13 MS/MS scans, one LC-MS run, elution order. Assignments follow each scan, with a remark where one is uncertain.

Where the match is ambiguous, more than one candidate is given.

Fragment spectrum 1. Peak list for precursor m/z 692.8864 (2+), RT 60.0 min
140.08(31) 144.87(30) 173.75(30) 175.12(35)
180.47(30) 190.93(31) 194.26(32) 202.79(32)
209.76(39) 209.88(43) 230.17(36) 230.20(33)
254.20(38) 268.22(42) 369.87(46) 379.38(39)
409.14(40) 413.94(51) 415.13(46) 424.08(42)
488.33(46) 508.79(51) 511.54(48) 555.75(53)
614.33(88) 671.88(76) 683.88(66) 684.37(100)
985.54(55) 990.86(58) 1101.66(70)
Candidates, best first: no peptide assigned
Observed mass: 1383.758 Da

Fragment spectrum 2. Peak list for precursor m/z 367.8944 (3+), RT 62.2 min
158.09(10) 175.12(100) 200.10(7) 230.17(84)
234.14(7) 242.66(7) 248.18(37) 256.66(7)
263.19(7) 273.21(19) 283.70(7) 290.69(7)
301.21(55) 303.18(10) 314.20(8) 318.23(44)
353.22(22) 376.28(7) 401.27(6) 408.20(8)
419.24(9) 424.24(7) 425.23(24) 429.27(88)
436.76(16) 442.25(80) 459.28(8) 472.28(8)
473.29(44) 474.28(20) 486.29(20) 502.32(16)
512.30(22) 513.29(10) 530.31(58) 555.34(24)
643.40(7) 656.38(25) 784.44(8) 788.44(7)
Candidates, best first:
1. [TMT6plex]-AQTIQRR	likely
Observed mass: 1100.661 Da
Peak assignments: y1 = 175.12, y3 = 459.28, b1 = 301.21, b2 = 429.27, b3 = 530.31, b4 = 643.40, y1-NH3 = 158.09, y2-NH3 = 314.20, y3-NH3 = 442.25, y4-NH3 = 555.34, y5-NH3 = 656.38, y6-NH3 = 784.44, b3-H2O = 512.30, b3-NH3 = 513.29, a1 = 273.21, a2 = 401.27, a3 = 502.32, tag ion = 230.17

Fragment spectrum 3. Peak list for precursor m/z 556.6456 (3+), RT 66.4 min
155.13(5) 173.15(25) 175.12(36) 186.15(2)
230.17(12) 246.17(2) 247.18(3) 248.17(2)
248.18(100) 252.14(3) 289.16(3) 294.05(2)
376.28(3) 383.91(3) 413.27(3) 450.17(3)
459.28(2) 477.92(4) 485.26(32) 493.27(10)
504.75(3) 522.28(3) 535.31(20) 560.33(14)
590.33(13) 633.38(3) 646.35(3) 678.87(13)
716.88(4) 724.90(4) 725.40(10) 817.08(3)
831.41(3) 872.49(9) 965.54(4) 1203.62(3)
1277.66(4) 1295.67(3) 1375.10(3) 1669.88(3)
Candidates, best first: unknown
Observed mass: 1666.915 Da

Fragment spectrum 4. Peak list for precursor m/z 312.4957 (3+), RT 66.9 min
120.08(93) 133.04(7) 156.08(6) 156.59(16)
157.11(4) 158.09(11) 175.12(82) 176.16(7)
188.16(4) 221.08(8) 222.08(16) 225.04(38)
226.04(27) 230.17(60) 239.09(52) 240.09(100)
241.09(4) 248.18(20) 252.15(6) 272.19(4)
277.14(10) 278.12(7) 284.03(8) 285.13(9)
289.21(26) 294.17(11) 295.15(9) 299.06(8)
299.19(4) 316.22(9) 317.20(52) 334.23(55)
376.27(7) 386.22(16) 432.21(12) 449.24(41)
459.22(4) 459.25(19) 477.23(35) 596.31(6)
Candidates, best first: unidentified
Observed mass: 934.465 Da

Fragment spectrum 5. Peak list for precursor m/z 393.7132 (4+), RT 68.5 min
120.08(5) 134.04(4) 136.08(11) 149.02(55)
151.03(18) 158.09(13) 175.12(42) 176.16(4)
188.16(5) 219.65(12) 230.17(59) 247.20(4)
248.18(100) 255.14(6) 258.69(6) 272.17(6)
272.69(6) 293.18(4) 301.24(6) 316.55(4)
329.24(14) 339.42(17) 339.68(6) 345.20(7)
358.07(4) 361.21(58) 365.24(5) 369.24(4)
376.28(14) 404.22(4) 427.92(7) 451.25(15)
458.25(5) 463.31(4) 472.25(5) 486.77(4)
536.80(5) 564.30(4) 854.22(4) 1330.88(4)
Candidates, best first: not identified
Observed mass: 1570.824 Da

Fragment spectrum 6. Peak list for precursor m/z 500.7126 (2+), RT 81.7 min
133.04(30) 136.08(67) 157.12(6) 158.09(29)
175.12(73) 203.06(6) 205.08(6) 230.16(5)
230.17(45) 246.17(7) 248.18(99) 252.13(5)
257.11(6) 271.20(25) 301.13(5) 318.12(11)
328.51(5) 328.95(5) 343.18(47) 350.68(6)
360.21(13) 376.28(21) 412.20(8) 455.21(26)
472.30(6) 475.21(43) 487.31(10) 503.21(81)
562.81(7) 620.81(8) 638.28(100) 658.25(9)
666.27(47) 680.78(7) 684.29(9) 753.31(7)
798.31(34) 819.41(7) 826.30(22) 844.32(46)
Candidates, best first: none found
Observed mass: 999.411 Da

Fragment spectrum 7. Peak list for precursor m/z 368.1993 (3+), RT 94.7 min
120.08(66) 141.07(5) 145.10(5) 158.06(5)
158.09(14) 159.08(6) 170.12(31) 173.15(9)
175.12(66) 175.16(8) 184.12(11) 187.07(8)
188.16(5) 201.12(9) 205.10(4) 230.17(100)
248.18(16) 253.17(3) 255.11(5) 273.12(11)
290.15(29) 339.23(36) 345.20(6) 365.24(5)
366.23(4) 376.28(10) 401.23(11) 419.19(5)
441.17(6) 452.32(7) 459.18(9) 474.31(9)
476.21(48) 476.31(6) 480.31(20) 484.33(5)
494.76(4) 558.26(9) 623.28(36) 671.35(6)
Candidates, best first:
1. [TMT6plex]-HIFGEDR	probable
Monoisotopic mass: 1101.5770 Da | Matched intensity: 72% | Protein: Centriole and centriolar satellite protein OFD1 (OFD1, O75665) | Observed mass: 1101.576 Da | Order not shown by the fragments: none
Peak assignments: y1 = 175.12, y2 = 290.15, y3 = 419.19, y4 = 476.21, y5 = 623.28, b1 2+ = 184.12, b2 = 480.31, y1-NH3 = 158.09, y2-NH3 = 273.12, y4-NH3 = 459.18, a1 = 339.23, a2 = 452.32, int GE-CO = 159.08, int GE = 187.07, int FG = 205.10, immonium F = 120.08, tag ion = 230.17

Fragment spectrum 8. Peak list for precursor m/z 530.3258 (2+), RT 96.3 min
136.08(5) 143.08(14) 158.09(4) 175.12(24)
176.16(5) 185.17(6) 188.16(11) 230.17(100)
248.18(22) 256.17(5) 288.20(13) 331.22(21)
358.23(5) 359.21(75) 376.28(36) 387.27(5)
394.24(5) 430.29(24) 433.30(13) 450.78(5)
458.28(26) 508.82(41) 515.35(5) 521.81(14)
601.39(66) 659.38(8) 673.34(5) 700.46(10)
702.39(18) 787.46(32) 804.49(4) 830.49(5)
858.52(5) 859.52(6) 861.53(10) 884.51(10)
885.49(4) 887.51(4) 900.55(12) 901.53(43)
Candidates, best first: unknown
Observed mass: 1058.637 Da

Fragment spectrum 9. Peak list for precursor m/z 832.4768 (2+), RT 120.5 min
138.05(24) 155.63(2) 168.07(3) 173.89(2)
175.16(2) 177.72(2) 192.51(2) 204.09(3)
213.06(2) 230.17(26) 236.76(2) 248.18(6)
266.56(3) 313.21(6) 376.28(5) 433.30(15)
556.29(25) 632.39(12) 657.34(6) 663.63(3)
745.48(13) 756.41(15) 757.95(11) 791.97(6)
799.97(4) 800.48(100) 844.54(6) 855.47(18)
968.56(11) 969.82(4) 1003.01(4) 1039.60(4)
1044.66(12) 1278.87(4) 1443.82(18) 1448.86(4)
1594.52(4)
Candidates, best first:
1. [TMT6plex]-M[Oxidation]QDTVVLAQGK[TMT6plex]	probable
Monoisotopic mass: 1662.9380 Da | Matched intensity: 69% | Protein: Liprin-beta-1 (PPFIBP1, Q86W92) | Observed mass: 1662.939 Da | Order not shown by the fragments: M1-D3, T4-V5, A8-Q9
Peak assignments: y1 = 376.28, y2 = 433.30, y4 = 632.39, y5 = 745.48, y6 = 844.54, y8 = 1044.66, b3-CH4SO = 556.29, b4-CH4SO = 657.34, b5-CH4SO = 756.41, b6-CH4SO = 855.47, b7-CH4SO = 968.56, b8-CH4SO = 1039.60, precursor-CH4SO 2+ = 800.48, tag ion = 230.17

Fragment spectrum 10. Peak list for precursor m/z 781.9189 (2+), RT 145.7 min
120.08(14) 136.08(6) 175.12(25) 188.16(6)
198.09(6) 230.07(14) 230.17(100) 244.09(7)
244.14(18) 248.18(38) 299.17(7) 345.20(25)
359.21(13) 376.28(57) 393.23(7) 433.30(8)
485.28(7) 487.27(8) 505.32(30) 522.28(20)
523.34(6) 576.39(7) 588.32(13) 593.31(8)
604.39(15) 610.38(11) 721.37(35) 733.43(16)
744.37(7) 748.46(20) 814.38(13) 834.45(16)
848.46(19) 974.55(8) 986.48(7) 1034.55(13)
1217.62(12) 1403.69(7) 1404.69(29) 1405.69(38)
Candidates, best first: none found
Observed mass: 1561.823 Da

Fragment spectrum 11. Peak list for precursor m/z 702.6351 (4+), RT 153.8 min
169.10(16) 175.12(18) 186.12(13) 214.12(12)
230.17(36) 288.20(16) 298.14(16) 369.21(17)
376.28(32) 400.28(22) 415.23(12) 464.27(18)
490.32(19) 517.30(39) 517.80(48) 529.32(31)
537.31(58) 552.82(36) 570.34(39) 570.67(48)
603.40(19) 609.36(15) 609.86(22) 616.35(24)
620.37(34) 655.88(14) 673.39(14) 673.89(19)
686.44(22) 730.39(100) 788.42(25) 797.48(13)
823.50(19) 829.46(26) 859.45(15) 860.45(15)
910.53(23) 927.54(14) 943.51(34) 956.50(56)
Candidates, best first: no reliable match
Observed mass: 2806.511 Da

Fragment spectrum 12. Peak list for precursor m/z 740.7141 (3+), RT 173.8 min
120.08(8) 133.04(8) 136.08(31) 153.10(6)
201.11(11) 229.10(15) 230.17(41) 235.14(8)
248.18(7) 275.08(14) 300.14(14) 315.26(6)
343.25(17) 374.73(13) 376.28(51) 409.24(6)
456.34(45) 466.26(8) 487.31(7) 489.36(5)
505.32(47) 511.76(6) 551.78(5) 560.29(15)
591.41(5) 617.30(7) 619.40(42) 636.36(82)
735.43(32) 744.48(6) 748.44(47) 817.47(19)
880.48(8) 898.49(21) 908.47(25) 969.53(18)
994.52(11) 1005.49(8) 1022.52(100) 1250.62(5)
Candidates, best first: no reliable match
Observed mass: 2219.120 Da

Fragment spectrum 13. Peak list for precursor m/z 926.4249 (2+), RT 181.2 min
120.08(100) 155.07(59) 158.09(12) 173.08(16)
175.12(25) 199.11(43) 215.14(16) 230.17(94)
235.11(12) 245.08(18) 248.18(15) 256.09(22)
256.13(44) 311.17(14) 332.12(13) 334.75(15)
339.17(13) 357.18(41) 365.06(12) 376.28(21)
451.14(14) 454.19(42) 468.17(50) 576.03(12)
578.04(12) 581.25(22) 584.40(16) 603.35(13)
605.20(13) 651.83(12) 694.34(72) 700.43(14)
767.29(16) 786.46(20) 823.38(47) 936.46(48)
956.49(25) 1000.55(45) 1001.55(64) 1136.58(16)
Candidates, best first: not identified
Observed mass: 1850.835 Da

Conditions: Organism(s): Homo sapiens. The sample: material: lung tissue; clinical group: never-smoker lung adenocarcinoma without EGFR or ALK alteration; extract: tryptic peptides, high-pH reversed-phase fraction, global proteome; fraction: 14. Digestion was done with trypsin. For these measurements the instrument was Q Exactive and fragmentation was done by HCD.